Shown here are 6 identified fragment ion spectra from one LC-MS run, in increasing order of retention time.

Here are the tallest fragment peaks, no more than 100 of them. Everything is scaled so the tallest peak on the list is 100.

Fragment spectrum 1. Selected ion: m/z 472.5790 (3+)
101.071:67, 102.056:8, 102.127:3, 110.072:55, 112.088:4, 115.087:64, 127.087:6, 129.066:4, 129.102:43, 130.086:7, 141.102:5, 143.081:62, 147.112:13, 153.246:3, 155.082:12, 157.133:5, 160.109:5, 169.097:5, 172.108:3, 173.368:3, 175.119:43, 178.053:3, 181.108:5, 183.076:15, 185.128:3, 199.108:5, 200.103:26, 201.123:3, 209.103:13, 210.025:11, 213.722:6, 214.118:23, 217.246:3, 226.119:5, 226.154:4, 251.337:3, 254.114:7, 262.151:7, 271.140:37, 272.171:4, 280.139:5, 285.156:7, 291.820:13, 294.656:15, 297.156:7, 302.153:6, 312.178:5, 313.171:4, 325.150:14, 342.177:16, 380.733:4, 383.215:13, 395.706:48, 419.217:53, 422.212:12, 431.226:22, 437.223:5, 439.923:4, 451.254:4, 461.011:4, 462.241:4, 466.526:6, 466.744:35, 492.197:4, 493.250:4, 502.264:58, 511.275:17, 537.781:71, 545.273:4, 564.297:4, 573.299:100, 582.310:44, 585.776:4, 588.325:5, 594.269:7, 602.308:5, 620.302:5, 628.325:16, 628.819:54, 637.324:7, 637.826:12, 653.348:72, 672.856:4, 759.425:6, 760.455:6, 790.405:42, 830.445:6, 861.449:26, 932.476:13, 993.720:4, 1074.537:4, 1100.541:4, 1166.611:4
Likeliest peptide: AAQAAAAAHAAQAHR
Conf.: very strong
Modifications: none
Error: -1.8 ppm
Source protein: Phosphatidylinositol 4-kinase type 2-alpha (PI4K2A, Q9BTU6)
Fragment assignments: 175.119 y1 | 312.178 y2 | 383.215 y3 | 511.275 y4 | 582.310 y5 | 653.348 y6 | 790.405 y7 | 395.706 y7++ | 861.449 y8 | 431.226 y8++ | 932.476 y9 | 466.744 y9++ | 502.264 y10++ | 537.781 y11++ | 573.299 y12++ | 637.324 y13++ | 672.856 y14++ | 143.081 b2 | 271.140 b3 | 342.177 b4 | 628.819 y13-NH3++ | 254.114 b3-NH3 | 325.150 b4-NH3 | 115.087 a2 | 172.108 internal AQ-CO | 181.108 internal AH-CO | 200.103 internal AQ | 209.103 internal AH | 214.118 internal AAA | 280.139 internal AAH | 285.156 internal AAAA | 101.071 immonium Q | 110.072 immonium H | 112.088 immonium R-NH3

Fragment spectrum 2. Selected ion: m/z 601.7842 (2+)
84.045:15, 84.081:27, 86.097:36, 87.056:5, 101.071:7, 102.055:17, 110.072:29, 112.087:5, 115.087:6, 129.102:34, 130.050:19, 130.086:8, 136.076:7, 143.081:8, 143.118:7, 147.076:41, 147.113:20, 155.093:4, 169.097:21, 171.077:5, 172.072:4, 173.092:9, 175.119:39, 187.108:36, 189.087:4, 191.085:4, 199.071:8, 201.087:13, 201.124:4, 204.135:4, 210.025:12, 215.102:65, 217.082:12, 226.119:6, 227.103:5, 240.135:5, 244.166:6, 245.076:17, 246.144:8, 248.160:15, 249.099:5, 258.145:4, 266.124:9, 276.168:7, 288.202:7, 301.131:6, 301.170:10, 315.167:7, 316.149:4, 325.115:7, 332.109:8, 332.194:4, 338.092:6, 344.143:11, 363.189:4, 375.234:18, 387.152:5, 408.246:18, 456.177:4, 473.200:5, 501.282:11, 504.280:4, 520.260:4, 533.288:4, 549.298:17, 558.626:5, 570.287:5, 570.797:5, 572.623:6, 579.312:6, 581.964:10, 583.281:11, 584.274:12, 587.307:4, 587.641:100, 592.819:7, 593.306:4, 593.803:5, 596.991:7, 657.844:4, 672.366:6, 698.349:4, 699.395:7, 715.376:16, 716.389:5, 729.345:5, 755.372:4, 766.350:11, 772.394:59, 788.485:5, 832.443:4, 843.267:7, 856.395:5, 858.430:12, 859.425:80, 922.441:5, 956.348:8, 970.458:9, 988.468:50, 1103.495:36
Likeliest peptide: VDESGNPESIR
Conf.: very strong
Modifications: none
Error: -3.0 ppm
Source protein: Ribosomal protein S6 kinase alpha-3 (RPS6KA3, P51812)
Fragment assignments: 175.119 y1 | 288.202 y2 | 375.234 y3 | 504.280 y4 | 301.170 y5++ | 715.376 y6 | 772.394 y7 | 859.425 y8 | 988.468 y9 | 1103.495 y10 | 215.102 b2 | 344.143 b3 | 698.349 y6-NH3 | 755.372 y7-NH3 | 970.458 y9-H2O | 187.108 a2 | 316.149 a3 | 332.109 internal DES | 84.045 immonium E-H2O | 86.097 immonium L/I | 87.056 immonium N | 102.055 immonium E | 112.087 immonium R-NH3

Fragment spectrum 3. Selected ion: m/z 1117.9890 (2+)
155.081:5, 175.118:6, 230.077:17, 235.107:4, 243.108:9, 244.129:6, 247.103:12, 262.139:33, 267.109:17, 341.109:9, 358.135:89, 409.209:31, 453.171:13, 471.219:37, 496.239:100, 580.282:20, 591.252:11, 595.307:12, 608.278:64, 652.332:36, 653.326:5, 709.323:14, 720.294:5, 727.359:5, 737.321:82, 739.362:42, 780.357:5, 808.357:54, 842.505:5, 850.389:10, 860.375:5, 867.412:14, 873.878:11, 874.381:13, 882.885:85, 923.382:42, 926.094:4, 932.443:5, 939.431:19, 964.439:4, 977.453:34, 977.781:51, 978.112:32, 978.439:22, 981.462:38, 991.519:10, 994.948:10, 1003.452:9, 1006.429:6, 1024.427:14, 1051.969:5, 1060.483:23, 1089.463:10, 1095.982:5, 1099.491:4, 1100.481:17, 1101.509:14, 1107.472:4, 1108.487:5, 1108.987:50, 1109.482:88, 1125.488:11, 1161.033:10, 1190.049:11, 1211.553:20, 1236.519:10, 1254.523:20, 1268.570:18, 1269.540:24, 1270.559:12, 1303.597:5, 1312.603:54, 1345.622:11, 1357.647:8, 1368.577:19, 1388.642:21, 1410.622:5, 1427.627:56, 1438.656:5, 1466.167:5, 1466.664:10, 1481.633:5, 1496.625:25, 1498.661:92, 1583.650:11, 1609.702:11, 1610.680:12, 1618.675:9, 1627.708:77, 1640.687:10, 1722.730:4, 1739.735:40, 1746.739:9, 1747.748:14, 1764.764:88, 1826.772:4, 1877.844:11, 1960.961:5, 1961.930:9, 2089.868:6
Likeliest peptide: DNQIHEADTTENQSGVSFDK
Conf.: very strong
Modifications: none
Error: -4.0 ppm
Source protein: Sodium/potassium-transporting ATPase subunit alpha-1 (ATP1A1, P05023)
Fragment assignments: 262.139 y2 | 409.209 y3 | 496.239 y4 | 595.307 y5 | 652.332 y6 | 739.362 y7 | 867.412 y8 | 981.462 y9 | 1211.553 y11 | 1312.603 y12 | 1427.627 y13 | 1498.661 y14 | 1627.708 y15 | 1764.764 y16 | 882.885 y16++ | 1877.844 y17 | 939.431 y17++ | 1003.452 y18++ | 1060.483 y19++ | 230.077 b2 | 358.135 b3 | 471.219 b4 | 608.278 b5 | 737.321 b6 | 808.357 b7 | 923.382 b8 | 1024.427 b9 | 1125.488 b10 | 1254.523 b11 | 1368.577 b12 | 1496.625 b13 | 1583.650 b14 | 1640.687 b15 | 1739.735 b16 | 1826.772 b17 | 244.129 y2-H2O | 850.389 y8-NH3 | 964.439 y9-NH3 | 1481.633 y14-NH3 | 1609.702 y15-H2O | 1610.680 y15-NH3 | 1746.739 y16-H2O | 1747.748 y16-NH3 | 873.878 y16-H2O++ | 874.381 y16-NH3++ | 994.948 y18-NH3++ | 1051.969 y19-NH3++ | 341.109 b3-NH3 | 591.252 b5-NH3 | 720.294 b6-NH3 | 1006.429 b9-H2O | 1107.472 b10-H2O | 1236.519 b11-H2O | 1722.730 b16-NH3 | 580.282 a5 | 709.323 a6 | 780.357 a7 | 1108.987 parent-H2O++ | 1109.482 parent-NH3++ | 235.107 internal SF | 243.108 internal NQ | 267.109 internal HE | 453.171 internal HEAD

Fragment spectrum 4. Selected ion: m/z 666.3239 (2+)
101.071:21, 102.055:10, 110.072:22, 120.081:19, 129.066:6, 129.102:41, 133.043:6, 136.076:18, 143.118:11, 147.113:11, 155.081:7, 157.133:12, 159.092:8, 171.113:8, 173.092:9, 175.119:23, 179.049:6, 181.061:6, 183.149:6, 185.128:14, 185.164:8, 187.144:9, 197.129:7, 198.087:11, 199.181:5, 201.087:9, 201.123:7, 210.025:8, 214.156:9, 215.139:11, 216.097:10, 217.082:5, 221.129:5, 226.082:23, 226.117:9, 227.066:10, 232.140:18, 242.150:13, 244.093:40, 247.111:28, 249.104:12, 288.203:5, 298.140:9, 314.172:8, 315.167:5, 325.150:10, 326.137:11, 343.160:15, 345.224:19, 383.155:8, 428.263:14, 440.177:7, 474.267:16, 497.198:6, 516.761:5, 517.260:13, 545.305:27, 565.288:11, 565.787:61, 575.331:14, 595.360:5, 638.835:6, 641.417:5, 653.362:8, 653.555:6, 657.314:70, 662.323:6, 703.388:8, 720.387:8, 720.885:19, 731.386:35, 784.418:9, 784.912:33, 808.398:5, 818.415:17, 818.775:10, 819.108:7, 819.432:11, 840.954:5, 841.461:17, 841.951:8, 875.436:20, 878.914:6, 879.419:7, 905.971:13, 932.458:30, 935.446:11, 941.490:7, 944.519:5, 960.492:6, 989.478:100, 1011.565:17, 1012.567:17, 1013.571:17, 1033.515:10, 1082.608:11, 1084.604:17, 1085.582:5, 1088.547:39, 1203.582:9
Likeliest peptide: QDVGGGSWAELGR
Conf.: strong
Modifications: none
Error: +5.0 ppm
Source protein: Copine-1 (CPNE1, Q99829)
Fragment assignments: 175.119 y1 | 232.140 y2 | 345.224 y3 | 474.267 y4 | 545.305 y5 | 731.386 y6 | 818.415 y7 | 875.436 y8 | 932.458 y9 | 989.478 y10 | 1088.547 y11 | 1203.582 y12 | 244.093 b2 | 343.160 b3 | 226.082 b2-H2O | 227.066 b2-NH3 | 325.150 b3-H2O | 326.137 b3-NH3 | 383.155 b4-NH3 | 440.177 b5-NH3 | 497.198 b6-NH3 | 101.071 a1 | 216.097 a2 | 315.167 a3 | 657.314 parent-H2O++ | 143.118 internal LG-CO | 171.113 internal LG | 173.092 internal AE-CO | 201.087 internal AE | 314.172 internal AEL | 102.055 immonium E | 159.092 immonium W

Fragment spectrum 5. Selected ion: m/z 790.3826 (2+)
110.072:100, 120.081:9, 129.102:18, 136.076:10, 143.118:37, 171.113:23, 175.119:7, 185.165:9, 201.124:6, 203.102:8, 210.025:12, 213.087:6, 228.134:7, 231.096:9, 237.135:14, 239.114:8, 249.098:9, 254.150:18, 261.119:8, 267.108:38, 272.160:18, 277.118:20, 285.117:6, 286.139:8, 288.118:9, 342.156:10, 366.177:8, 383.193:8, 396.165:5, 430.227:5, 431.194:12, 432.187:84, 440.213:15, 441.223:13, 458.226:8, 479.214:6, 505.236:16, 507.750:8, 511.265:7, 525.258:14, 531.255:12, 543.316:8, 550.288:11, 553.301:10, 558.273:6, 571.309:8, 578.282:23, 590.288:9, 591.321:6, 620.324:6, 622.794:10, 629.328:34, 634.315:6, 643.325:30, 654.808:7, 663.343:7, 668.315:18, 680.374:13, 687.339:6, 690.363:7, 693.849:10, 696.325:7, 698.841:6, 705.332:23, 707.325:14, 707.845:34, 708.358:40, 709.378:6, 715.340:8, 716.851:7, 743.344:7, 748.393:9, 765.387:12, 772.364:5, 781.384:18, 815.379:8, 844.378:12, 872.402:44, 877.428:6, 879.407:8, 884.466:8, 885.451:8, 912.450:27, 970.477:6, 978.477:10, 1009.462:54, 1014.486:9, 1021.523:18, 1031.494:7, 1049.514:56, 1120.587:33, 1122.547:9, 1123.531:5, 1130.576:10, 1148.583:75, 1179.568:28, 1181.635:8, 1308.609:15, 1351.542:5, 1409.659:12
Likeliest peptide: GLTEGLHGFHVHEF
Conf.: very strong
Modifications: none
Error: -4.6 ppm
Source protein: Superoxide dismutase [Cu-Zn] (SOD1, P00441)
Fragment assignments: 432.187 y3 | 531.255 y4 | 668.315 y5 | 815.379 y6 | 872.402 y7 | 1009.462 y8 | 505.236 y8++ | 1122.547 y9 | 1179.568 y10 | 590.288 y10++ | 1308.609 y11 | 654.808 y11++ | 1409.659 y12 | 705.332 y12++ | 171.113 b2 | 272.160 b3 | 458.226 b5 | 571.309 b6 | 765.387 b8 | 912.450 b9 | 1049.514 b10 | 525.258 b10++ | 1148.583 b11 | 643.325 b12++ | 707.845 b13++ | 277.118 y2-H2O | 696.325 y12-H2O++ | 254.150 b3-H2O | 440.213 b5-H2O | 553.301 b6-H2O | 1130.576 b11-H2O | 634.315 b12-H2O++ | 698.841 b13-H2O++ | 143.118 a2 | 430.227 a5 | 543.316 a6 | 884.466 a9 | 1021.523 a10 | 1120.587 a11 | 781.384 parent-H2O++ | 203.102 internal TE-CO | 213.087 internal TE-H2O | 231.096 internal TE | 237.135 internal HV | 239.114 internal HE-CO | 249.098 internal HE-H2O | 267.108 internal HE | 288.118 internal TEG | 342.156 internal HGF | 366.177 internal VHE | 441.223 internal GFHV | 479.214 internal HGFH | 110.072 immonium H | 120.081 immonium F

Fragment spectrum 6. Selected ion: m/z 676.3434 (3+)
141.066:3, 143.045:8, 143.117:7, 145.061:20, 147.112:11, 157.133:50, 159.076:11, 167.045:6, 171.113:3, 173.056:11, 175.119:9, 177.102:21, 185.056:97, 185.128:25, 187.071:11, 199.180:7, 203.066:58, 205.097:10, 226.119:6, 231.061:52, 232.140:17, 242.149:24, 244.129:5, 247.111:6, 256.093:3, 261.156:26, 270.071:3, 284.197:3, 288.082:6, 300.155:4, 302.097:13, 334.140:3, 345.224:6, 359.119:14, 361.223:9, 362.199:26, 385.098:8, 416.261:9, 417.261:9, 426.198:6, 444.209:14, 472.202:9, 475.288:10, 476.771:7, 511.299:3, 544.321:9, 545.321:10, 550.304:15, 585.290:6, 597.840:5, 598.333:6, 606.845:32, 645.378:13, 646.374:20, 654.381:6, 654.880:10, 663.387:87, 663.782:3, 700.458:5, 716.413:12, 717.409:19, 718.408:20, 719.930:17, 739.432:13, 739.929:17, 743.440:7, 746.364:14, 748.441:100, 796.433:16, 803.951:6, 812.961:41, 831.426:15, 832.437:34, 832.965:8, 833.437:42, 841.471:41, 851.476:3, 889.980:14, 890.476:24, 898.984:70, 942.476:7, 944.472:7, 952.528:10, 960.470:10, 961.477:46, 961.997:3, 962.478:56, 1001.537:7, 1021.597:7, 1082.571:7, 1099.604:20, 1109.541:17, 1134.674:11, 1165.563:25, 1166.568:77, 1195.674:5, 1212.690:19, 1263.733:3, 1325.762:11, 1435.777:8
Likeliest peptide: DDN[Deamidated]GEGIILFRPSHLTNK
Conf.: very strong
Modifications: deamidation on N3
Error: -1.8 ppm
Source protein: Protein disulfide-isomerase A3 (PDIA3, P30101)
Fragment assignments: 147.112 y1 | 261.156 y2 | 362.199 y3 | 475.288 y4 | 796.433 y7 | 952.528 y8 | 476.771 y8++ | 1099.604 y9 | 550.304 y9++ | 1212.690 y10 | 606.845 y10++ | 1325.762 y11 | 663.387 y11++ | 719.930 y12++ | 748.441 y13++ | 812.961 y14++ | 841.471 y15++ | 898.984 y16++ | 231.061 b2 | 244.129 y2-NH3 | 1082.571 y9-NH3 | 597.840 y10-H2O++ | 598.333 y10-NH3++ | 654.381 y11-H2O++ | 654.880 y11-NH3++ | 739.432 y13-H2O++ | 739.929 y13-NH3++ | 803.951 y14-H2O++ | 832.965 y15-NH3++ | 889.980 y16-H2O++ | 890.476 y16-NH3++ | 385.098 b4-H2O | 203.066 a2 | 143.117 internal GI-CO | 145.061 internal N[Deamidated]G-CO | 159.076 internal GE-CO | 171.113 internal GI | 173.056 internal N[Deamidated]G | 187.071 internal GE | 284.197 internal GII | 288.082 internal DN[Deamidated]G | 300.155 internal EGI | 302.097 internal N[Deamidated]GE | 359.119 internal N[Deamidated]GEG | 417.261 internal LFR

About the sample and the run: Organism(s): Homo sapiens. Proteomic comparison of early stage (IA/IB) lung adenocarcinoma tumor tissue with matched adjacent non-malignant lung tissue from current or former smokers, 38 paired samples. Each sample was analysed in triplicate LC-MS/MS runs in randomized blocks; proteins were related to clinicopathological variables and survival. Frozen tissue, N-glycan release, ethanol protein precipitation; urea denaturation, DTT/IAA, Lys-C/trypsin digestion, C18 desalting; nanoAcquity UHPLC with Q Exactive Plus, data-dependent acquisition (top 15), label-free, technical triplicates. Conditions of this sample: material: lung tissue; clinical group: lung adenocarcinoma tumor; method: nanoLC-MS/MS, Q Exactive Plus, data-dependent, label-free. Peptide fragmentation: HCD.